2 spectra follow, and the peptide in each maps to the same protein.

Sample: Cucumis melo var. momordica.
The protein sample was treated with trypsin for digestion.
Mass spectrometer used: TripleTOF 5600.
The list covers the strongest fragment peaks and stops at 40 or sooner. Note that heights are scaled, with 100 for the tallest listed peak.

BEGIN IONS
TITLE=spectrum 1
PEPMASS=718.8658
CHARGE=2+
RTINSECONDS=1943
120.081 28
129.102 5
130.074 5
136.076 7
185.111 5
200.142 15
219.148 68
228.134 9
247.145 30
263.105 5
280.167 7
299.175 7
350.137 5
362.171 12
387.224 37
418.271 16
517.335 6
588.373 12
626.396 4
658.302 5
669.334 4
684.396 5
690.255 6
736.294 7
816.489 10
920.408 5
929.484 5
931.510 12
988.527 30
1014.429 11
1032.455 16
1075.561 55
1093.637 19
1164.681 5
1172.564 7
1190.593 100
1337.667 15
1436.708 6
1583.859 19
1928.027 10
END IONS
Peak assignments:
418.271 y4
517.335 y5
588.373 y6
816.489 y8
931.510 y9
988.527 y10
1075.561 y11
1190.593 y12
1337.667 y13
669.334 y13²⁺
247.145 b2
362.171 b3
920.408 b9
129.102 y1-H2O
200.142 y2-H2O
1172.564 y12-H2O
219.148 a2
263.105 FD internal
350.137 FDS internal
120.081 imm F
Interpretation: VFDSGDDLAVSLAK
Conf.: high, 99%
Other candidates: none found

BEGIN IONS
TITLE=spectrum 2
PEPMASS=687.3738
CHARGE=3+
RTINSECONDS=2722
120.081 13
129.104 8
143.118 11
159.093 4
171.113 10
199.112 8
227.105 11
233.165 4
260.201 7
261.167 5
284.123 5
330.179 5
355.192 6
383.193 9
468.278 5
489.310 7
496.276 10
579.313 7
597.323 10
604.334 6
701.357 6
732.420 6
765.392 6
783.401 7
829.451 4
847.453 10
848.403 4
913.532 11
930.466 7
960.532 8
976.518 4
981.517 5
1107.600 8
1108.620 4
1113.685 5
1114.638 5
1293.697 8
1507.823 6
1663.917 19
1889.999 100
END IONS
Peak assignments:
260.201 y2
489.310 y5
604.334 y6
732.420 y7
847.453 y8
960.532 y9
1107.600 y10
1293.697 y11
1507.823 y13
1663.917 y15
1889.999 y17
171.113 b2
829.451 y8-H2O
143.118 a2
227.105 PE internal
284.123 PEG internal
383.193 PEGV internal
496.276 PEGVL internal
597.323 PEGVLT internal
120.081 imm F
159.093 imm W
Interpretation: VAPEGVLTWFLDKDAASKL
Conf.: high, 99%
Other candidates: none found

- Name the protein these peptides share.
  Probable 6-phosphogluconolactonase (E5676_scaffold376G00230, A0A5A7TID0).

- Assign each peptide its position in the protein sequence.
  VFDSGDDLAVSLAK (77-90), VAPEGVLTWFLDKDAASKL (303-321).

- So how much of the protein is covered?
  Of the 321 residues in the protein, the peptides cover 33, or 10%.